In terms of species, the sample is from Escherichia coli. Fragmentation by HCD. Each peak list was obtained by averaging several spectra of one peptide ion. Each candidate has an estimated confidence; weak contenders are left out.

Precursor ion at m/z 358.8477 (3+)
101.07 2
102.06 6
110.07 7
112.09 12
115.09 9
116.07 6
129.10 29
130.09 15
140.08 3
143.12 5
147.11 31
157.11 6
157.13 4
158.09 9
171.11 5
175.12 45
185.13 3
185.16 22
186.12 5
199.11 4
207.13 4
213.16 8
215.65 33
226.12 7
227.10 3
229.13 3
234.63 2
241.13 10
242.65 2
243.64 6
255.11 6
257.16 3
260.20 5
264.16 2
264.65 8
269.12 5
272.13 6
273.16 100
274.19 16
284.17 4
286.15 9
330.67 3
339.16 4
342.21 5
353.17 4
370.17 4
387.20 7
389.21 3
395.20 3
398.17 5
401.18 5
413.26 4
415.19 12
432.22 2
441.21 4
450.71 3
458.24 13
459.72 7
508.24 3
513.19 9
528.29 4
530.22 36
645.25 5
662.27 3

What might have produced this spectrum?
REEDDRVR (confident, 99%)

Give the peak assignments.
y4^2 = 273.16, y1 = 175.12, b4 = 530.22, y3^2 = 215.65, y2 = 274.19, imm(R-17) = 112.09, b3 = 415.19, b4-17 = 513.19, b2 = 286.15, y1-17 = 158.09, y4-17^2 = 264.65, a3 = 387.20, y7^2 = 459.72, internal-DR = 272.13, imm(E) = 102.06, y1-18 = 157.11, b5 = 645.25, b6^2 = 401.18, b2-17 = 269.12, b3-17 = 398.17, y3-17^2 = 207.13, y3-17 = 413.26, precursor-17^3 = 353.17, y4-17 = 528.29, y5^2 = 330.67, y2-17 = 257.16, y6^2 = 395.20, b7^2 = 450.71, y4-18^2 = 264.16